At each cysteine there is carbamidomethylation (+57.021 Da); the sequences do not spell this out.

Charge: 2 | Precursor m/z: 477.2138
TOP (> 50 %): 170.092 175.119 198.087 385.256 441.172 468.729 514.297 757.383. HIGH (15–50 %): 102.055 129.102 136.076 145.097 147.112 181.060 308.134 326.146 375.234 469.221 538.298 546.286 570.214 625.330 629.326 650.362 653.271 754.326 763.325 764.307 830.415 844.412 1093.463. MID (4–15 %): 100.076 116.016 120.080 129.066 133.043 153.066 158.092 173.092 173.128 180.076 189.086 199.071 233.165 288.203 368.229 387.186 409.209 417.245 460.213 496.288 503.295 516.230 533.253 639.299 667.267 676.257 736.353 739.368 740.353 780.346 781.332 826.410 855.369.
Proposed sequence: ATQEDFDK
Reliability: 90%
Calculated monoisotopic mass: 952.4138 Da
Error: -0.8 ppm
Cleavages seen: 4 of 7
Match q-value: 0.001
Observed mass: 952.413 Da
Residues whose order the peaks leave open: A1-T2, E4-D5, F6-D7
Labelled peaks: 147.112 [y(1)], 409.209 [y(3)], 653.271 [y(5)], 781.332 [y(6)], 173.092 [b(2)], 129.102 [y(1)-H2O], 763.325 [y(6)-H2O], 764.307 [y(6)-NH3], 145.097 [a(2)], 102.055 [Imm-E], 120.080 [Imm-F]
Likely co-fragmented peptide: KEEECESYTVR, 3+, precursor 477.21. Ions: 175.119 [y(1)], 375.234 [y(3)], 387.186 [b(3)], 516.230 [b(4)], 538.298 [y(4)], 625.330 [y(5)], 676.257 [b(5)]

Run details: Recorded for this sample: material: cells. The digestion used trypsin. Spectra from Orbitrap Fusion Lumos.